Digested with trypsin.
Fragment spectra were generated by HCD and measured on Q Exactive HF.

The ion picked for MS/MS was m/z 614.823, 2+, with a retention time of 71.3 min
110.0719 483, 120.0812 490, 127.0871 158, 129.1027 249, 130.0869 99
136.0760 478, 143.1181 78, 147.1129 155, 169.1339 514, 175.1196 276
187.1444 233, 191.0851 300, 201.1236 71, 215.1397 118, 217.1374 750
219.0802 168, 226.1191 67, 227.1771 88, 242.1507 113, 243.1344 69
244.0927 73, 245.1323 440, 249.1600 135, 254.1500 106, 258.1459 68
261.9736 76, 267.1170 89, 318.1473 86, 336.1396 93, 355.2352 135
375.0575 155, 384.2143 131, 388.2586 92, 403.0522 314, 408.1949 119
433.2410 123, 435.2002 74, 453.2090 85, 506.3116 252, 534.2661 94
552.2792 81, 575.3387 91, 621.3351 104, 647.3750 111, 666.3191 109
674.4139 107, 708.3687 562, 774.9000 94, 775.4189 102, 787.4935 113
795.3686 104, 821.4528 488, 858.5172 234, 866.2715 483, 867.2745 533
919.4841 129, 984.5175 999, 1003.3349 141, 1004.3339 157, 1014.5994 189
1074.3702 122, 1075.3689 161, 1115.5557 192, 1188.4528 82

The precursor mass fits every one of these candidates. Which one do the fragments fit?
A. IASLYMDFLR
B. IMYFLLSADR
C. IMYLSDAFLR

C
Matched b and y ions: 2 for A, 6 for B and 9 for C.

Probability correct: 99%
Peak labels: 175.1196: y1 +R; 506.3116: y4 +AFL; 621.3351: y5 +D; 708.3687: y6 +S; 821.4528: y7 +L; 984.5175: y8 +Y; 1115.5557: y9 +M; 245.1323: b2 +IM; 408.1949: b3 +Y; 217.1374: a2; 120.0812: Imm-F; 136.0760: Imm-Y
Probably mixed in: HDLSVNEEGSQTISAQK, 3+, precursor 614.97. Ions: 147.1129: y1; 433.2410: y4; 453.2090: b4; 552.2792: b5; 647.3750: y6; 666.3191: b6; 795.3686: b7; 919.4841: y9